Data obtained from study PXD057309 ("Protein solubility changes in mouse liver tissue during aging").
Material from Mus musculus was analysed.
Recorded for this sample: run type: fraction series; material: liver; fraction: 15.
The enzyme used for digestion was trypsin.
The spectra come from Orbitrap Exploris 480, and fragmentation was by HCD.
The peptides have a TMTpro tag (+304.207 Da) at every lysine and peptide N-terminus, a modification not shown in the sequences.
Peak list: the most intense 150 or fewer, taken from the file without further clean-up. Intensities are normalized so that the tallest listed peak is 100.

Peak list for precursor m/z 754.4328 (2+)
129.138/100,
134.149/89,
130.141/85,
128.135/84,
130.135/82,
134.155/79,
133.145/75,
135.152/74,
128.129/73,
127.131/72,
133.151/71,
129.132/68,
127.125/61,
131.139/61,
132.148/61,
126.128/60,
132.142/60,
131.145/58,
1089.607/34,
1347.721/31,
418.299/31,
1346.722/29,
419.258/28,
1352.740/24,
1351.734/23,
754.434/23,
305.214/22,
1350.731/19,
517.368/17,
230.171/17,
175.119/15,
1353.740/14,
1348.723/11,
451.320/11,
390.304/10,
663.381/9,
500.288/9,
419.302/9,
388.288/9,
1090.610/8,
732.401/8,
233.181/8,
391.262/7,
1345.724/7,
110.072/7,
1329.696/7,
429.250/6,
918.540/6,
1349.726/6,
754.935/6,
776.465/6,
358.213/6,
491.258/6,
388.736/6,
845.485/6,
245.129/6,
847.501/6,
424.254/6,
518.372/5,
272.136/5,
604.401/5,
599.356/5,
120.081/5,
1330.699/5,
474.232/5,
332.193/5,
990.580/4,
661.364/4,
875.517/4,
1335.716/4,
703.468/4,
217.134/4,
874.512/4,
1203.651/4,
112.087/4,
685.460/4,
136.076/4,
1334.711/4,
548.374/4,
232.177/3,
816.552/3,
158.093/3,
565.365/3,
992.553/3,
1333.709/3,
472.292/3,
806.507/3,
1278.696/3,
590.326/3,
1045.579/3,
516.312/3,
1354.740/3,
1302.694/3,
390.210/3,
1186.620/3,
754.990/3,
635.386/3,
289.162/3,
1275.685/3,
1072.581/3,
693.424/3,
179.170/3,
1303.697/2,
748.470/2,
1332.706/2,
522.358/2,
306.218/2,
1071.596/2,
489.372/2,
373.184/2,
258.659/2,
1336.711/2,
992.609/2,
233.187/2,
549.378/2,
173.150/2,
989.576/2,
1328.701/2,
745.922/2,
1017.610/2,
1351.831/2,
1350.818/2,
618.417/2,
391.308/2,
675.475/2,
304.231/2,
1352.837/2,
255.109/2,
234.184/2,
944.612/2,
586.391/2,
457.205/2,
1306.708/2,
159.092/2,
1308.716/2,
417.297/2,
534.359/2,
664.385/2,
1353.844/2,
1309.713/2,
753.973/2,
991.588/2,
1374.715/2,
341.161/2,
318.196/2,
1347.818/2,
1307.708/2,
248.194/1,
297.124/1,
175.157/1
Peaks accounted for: y1 (175.119); y2 (289.162); y3 (390.210); y4 (491.258); y5 (590.326); y6 (661.364); y7 (732.401); y8 (845.485); y9 (992.553); y10 (1089.607); b1 (419.258); b2 (516.312); b3 (663.381); b4 (776.465); b5 (847.501); b6 (918.540); b7 (1017.610); y1-NH3 (158.093); y2-NH3 (272.136); y3-NH3 (373.184); y4-NH3 (474.232); y10-H2O (1071.596); y10-NH3 (1072.581); a1 (391.262); a3 (635.386); a4 (748.470); prec-NH3^2 (745.922); prec^2 (754.434); int PFL (358.213); int PFLA (429.250); int PFLAA (500.288); int PFLAAV (599.356); imm R-NH3 (112.087); imm F (120.081); whole tag (305.214); tag reporter (126.128); tag reporter (127.125); tag reporter (127.131); tag reporter (128.129); tag reporter (128.135); tag reporter (129.132); tag reporter (129.138); tag reporter (130.135); tag reporter (130.141); tag reporter (131.139); tag reporter (131.145); tag reporter (132.142); tag reporter (132.148); tag reporter (133.145); tag reporter (133.151); tag reporter (134.149); tag reporter (134.155); tag reporter (135.152); whole tag M+1 (306.218); b3 M+1 (664.385); prec^2 M+1 (754.935); y10 M+1 (1090.610)
Peptide call: NPFLAAVTTNR
Chance of being right: 0.99
Competing matches: none in contention
Theoretical neutral mass: 1506.8479 Da; Precursor error: +2.1 ppm; Intensity explained: 76%; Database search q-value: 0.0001; Neutral mass: 1506.851 Da
Probably co-isolated: LVSVLQNK/2 at m/z 754.99, with y1 (451.320); b2 (517.368); y2 (565.365); b3 (604.401); y3 (693.424); b4 (703.468); y4 (806.507); b5 (816.552); b6 (944.612); y6 (992.609)